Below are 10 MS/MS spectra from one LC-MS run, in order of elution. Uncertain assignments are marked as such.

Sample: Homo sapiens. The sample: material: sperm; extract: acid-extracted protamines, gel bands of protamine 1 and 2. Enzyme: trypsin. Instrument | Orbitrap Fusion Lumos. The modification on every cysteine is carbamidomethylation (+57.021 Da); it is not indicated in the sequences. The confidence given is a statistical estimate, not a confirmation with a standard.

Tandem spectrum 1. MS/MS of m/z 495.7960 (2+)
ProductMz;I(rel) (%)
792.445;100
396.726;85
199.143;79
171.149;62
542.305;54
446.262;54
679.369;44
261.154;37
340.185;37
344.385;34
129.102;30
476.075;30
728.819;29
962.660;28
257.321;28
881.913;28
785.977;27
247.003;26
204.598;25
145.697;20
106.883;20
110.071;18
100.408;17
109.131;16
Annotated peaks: y3 +GGK at 261.15; y5 +H[Oxidation]K at 542.31; y6 +H at 679.37; y6++ at 340.19; y7 +I at 792.45; y7++ at 396.73; y8++ +V at 446.26; b2 +VV at 199.14; y1-H2O at 129.10; a2 at 171.15; imm. H at 110.07
Possible sequences:
  VVIHH[Oxidation]KGGK (70%)
  something else (30%)

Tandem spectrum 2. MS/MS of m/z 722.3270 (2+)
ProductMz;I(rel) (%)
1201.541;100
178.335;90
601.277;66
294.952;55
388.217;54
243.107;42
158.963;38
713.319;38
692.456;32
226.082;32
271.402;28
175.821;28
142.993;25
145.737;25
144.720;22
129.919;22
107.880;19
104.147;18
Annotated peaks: y4 at 388.22; y12 at 1201.54; y12++ at 601.28; b2 +QN at 243.11; b2-NH3 at 226.08; precursor-H2O++ at 713.32
Possible sequences:
  QNPSQDQGNSPSGK (60%)
  something else (40%)

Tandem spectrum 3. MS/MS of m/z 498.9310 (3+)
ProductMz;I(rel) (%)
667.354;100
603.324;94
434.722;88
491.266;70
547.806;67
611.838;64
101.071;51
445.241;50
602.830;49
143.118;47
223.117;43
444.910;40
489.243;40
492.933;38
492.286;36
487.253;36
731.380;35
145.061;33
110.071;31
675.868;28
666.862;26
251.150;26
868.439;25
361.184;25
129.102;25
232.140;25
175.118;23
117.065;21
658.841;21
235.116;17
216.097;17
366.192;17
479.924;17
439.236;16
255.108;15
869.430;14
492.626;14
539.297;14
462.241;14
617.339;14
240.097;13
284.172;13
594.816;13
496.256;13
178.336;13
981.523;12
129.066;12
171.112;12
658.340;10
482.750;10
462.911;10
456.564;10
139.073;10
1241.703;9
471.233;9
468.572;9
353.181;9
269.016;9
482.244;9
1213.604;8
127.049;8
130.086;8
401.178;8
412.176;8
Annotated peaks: y1 +R at 175.12; y2 +G at 232.14; y3 +E at 361.18; y4 +Q at 489.24; y5 +K at 617.34; y6 +N at 731.38; y6++ at 366.19; y7 +H at 868.44; y7++ at 434.72; y8 +L at 981.52; y8++ at 491.27; y9++ +L at 547.81; y10++ +Q at 611.84; y11++ +Q at 675.87; y12+++ +S at 479.92; b2 +GS at 145.06; b4 +QQ at 401.18; y4-H2O at 471.23; y8-NH3++ at 482.75; y9-NH3++ at 539.30; y10-H2O++ at 602.83; y10-NH3++ at 603.32; y11-H2O++ at 666.86; y11-NH3++ at 667.35; b2-H2O at 127.05; b3-H2O at 255.11; b5-H2O at 496.26; a2 at 117.07; precursor-H2O+++ at 492.93; internal SQ at 216.10; internal LH at 251.15; imm. Q at 101.07; imm. H at 110.07
Possible sequences:
  GSQQLLHNKQEGR (99%)
Modifications: none | Molecular formula: C61H103N23O21 | Calculated mass: 1493.7699 Da | Error: +0.9 ppm | Taxon: Homo sapiens | Peptide ends: one end was not made by the enzyme | Order not fixed by the main ion series: none

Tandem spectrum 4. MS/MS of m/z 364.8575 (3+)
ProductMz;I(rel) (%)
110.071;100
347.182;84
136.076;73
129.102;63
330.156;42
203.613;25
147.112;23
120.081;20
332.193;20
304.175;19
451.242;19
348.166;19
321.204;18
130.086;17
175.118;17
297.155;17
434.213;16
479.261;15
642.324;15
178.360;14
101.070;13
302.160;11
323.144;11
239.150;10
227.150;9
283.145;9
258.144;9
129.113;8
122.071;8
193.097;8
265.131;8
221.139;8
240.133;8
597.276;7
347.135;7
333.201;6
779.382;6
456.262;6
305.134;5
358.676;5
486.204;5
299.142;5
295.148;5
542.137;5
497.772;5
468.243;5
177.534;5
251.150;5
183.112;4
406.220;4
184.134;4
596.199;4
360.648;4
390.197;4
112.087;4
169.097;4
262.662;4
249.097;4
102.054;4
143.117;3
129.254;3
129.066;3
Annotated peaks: y1 +K at 147.11; y3 +GQ at 332.19; y4 +F at 479.26; y4++ at 240.13; y5 +Y at 642.32; y6 +H at 779.38; y6++ at 390.20; b4 at 451.24; y1-H2O at 129.10; y1-NH3 at 130.09; y2-NH3 at 258.14; b2-NH3 at 169.10; b3-NH3 at 297.16; b4-NH3 at 434.21; b5-NH3 at 597.28; b5-NH3++ at 299.14; internal GQH at 323.14; imm. Q at 101.07; imm. H at 110.07; imm. F at 120.08; imm. Y at 136.08
Possible sequences:
  KGQHYFGQK (99%)
Modifications: none | Molecular formula: C50H73N15O13 | Calculated mass: 1091.5512 Da | Error: -0.5 ppm | Taxon: Homo sapiens | Peptide ends: one end was not made by the enzyme | Order not fixed by the main ion series: K1-Q3, G7-Q8

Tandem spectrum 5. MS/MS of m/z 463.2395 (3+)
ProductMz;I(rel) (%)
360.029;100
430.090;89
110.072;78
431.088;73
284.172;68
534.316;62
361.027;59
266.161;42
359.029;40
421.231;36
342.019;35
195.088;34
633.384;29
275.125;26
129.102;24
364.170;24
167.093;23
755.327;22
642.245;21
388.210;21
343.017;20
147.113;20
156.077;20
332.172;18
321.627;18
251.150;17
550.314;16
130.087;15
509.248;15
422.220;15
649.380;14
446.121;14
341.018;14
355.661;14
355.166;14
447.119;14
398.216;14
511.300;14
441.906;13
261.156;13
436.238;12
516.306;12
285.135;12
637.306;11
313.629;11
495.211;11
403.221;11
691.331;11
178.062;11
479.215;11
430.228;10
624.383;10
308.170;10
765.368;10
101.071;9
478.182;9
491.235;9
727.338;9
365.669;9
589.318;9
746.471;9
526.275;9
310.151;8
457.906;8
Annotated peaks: y1 +K at 147.11; y2 +H at 284.17; y3 +H at 421.23; y4 +I at 534.32; y5 +V at 633.38; y6 +I at 746.47; b2 +GH at 195.09; b4 +FH[Oxidation] at 495.21; b5 +M[Oxidation] at 642.25; b5++ at 321.63; b6 +I at 755.33; y1-H2O at 129.10; y1-NH3 at 130.09; y2-H2O at 266.16; y3-H2O at 403.22; y4-H2O at 516.31; b6-CH4SO at 691.33; a2 at 167.09; a6 at 727.34; precursor-CH4SO+++ at 441.91; internal IHH at 388.21; imm. H at 110.07
Possible sequences:
  GHFH[Oxidation]M[Oxidation]IVIHHK (70%)
  something else (30%)

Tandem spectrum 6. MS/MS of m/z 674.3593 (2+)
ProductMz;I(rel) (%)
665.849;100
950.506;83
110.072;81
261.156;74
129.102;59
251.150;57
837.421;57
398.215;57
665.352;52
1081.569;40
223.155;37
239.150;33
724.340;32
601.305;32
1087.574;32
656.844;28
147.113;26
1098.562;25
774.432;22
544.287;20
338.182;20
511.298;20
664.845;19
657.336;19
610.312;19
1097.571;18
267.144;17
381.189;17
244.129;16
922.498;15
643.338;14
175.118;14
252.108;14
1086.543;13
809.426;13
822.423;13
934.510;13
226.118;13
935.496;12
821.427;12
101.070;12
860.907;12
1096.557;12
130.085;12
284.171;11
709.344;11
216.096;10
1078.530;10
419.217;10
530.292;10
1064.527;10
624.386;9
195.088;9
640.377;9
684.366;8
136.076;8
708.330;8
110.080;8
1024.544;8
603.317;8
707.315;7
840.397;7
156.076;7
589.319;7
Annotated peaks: y1 +K at 147.11; y2 +N at 261.16; y3 +H at 398.22; y4 +L at 511.30; y5 +L at 624.39; y9 at 1024.54; y10 +G at 1081.57; b2 +H[Oxidation]L at 267.14; b4 +GG at 381.19; b7 +SQQ at 724.34; b8 +L at 837.42; b8++ at 419.22; b9 +L at 950.51; b10 +H at 1087.57; b10++ at 544.29; b11++ +N at 601.31; y1-H2O at 129.10; y1-NH3 at 130.09; y2-NH3 at 244.13; y11-NH3++ at 589.32; b7-NH3 at 707.32; a2 at 239.15; a8 at 809.43; precursor-H2O++ at 665.35; precursor-NH3++ at 665.85; internal SQ at 216.10; internal LH-CO at 223.16; internal LH at 251.15; internal HN at 252.11; imm. Q at 101.07; imm. H at 110.07
Possible sequences:
  H[Oxidation]LGGSQQLLHNK (60%)
  something else (40%)

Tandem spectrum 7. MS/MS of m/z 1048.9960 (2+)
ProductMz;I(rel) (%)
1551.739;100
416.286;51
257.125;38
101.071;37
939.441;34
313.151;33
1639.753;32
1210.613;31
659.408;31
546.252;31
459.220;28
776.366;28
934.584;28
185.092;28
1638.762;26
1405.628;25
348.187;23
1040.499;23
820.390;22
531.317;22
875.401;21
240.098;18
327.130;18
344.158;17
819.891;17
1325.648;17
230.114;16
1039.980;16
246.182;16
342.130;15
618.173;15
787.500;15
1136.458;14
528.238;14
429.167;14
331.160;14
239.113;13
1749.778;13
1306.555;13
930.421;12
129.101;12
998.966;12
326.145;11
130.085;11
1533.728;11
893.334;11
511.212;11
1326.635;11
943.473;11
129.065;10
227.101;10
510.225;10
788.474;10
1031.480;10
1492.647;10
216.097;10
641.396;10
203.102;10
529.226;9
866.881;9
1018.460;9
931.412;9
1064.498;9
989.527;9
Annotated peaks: no ion series assigned
Possible sequences: no reliable match

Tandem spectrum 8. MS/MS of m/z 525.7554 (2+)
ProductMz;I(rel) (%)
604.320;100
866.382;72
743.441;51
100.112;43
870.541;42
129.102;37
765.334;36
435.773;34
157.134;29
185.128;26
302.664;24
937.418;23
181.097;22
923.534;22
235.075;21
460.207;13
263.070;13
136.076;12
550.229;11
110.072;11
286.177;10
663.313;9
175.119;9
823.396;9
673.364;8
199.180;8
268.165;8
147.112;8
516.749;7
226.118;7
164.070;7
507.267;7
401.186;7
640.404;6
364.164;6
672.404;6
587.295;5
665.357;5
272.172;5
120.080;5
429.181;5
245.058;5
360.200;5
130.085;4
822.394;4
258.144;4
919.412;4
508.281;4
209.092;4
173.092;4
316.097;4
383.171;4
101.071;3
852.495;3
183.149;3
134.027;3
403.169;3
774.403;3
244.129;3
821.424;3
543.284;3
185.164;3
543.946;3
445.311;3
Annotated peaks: no ion series assigned
Possible sequences: unidentified

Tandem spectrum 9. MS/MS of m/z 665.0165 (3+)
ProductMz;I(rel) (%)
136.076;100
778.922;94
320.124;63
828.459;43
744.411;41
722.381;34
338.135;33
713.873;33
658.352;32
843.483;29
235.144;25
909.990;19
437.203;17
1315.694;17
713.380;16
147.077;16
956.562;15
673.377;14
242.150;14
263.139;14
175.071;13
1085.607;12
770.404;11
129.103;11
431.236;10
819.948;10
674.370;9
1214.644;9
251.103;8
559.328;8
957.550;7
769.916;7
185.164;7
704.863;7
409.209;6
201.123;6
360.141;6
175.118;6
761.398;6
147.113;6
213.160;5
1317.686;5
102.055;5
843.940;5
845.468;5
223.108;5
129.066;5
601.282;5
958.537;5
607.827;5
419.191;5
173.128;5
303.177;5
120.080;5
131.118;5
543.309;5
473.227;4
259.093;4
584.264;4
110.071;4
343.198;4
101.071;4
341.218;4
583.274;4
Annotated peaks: y1 +R at 175.12; y2 +Q at 303.18; y3 +Q at 431.24; y4 +K at 559.33; y5 +N at 673.38; y6 +A at 744.41; y7 +V at 843.48; y8 +L at 956.56; y9 +E at 1085.61; y9++ at 543.31; y10 +E at 1214.64; y10++ at 607.83; y11 +T at 1315.69; y11++ at 658.35; y12++ +Q at 722.38; y13++ +L at 778.92; y14++ +V at 828.46; y15++ +Y at 909.99; b2 +SS at 175.07; b3 +Y at 338.14; b4 +V at 437.20; y12-H2O++ at 713.38; y12-NH3++ at 713.87; y13-H2O++ at 769.92; y13-NH3++ at 770.40; y14-NH3++ at 819.95; b3-H2O at 320.12; b4-H2O at 419.19; a2 at 147.08; a4 at 409.21; internal VL-CO at 185.16; internal VL at 213.16; internal SY-CO at 223.11; internal YV-CO at 235.14; internal LQ at 242.15; internal SY at 251.10; internal EE at 259.09; internal YV at 263.14; internal VLQ at 341.22; internal LQT at 343.20; internal TEE at 360.14; internal TEEL at 473.23; imm. Q at 101.07; imm. E at 102.06; imm. Y at 136.08
Possible sequences:
  SSYVLQTEELVANKQQR (99%)
Modifications: none | Molecular formula: C85H141N25O30 | Calculated mass: 1992.0276 Da | Error: +0.0 ppm | Taxon: Homo sapiens | Peptide ends: one end was not made by the enzyme | Order not fixed by the main ion series: none

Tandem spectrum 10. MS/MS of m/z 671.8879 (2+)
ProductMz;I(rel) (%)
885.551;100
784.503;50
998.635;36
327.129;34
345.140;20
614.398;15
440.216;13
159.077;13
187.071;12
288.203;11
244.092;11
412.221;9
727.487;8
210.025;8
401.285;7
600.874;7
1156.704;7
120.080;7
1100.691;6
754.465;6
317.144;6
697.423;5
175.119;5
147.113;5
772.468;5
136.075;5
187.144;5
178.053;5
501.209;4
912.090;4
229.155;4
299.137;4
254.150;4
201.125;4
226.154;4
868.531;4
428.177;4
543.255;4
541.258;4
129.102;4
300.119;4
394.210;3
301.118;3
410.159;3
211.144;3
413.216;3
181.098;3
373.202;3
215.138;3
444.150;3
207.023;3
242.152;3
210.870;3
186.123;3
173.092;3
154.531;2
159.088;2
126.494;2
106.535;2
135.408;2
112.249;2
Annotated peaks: y2 +RI at 288.20; y3 +L at 401.29; y5 +NV at 614.40; y6 +L at 727.49; y7 +G at 784.50; y8 +T at 885.55; y9 +I at 998.64; y11 +GT at 1156.70; b2 +DA at 187.07; b3 +G at 244.09; b4 +T at 345.14; y8-NH3 at 868.53; b4-H2O at 327.13; b5-H2O at 440.22; b6-H2O at 541.26; a2 at 159.08; a4 at 317.14; internal TI-CO at 187.14; internal TI at 215.14
Possible sequences:
  DAGTITGLNVLRI (99%)
Modifications: none | Molecular formula: C58H103N17O19 | Calculated mass: 1341.7616 Da | Error: -0.3 ppm | Taxon: Homo sapiens | Peptide ends: one end was not made by the enzyme | Order not fixed by the main ion series: D1-A2, N9-V10, R12-I13